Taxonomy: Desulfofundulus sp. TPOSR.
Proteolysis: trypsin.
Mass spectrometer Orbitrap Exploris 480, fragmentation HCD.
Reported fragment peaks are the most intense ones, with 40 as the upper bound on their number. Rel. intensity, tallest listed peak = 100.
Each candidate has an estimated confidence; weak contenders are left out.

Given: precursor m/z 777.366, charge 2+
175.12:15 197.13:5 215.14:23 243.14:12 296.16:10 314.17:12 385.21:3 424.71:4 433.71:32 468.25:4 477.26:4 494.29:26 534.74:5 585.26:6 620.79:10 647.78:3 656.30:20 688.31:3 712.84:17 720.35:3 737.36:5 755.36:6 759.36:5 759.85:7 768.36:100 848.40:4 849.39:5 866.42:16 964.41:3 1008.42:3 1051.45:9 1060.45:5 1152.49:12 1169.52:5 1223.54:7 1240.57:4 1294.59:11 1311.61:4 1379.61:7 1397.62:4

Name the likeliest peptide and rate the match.
EIAATSDEQDYRR - firm

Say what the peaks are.
175.12 [y1], 215.14 [a2], 243.14 [b2], 296.16 [b3-H2O], 314.17 [b3], 385.21 [b4], 424.71 [y6-H2O++], 433.71 [y6++], 468.25 [b5-H2O], 477.26 [y3-NH3], 494.29 [y3], 534.74 [y8++], 585.26 [y9++], 620.79 [y10++], 647.78 [y11-NH3++], 656.30 [y11++], 688.31 [b7], 712.84 [y12++], 720.35 [y5-NH3], 737.36 [y5], 768.36 [p-H2O++], 848.40 [y6-H2O], 849.39 [y6-NH3], 866.42 [y6], 964.41 [y7-NH3], 1051.45 [y8-NH3], 1060.45 [b10], 1152.49 [y9-NH3], 1169.52 [y9], 1223.54 [y10-NH3], 1240.57 [y10], 1294.59 [y11-NH3], 1311.61 [y11], 1379.61 [b12]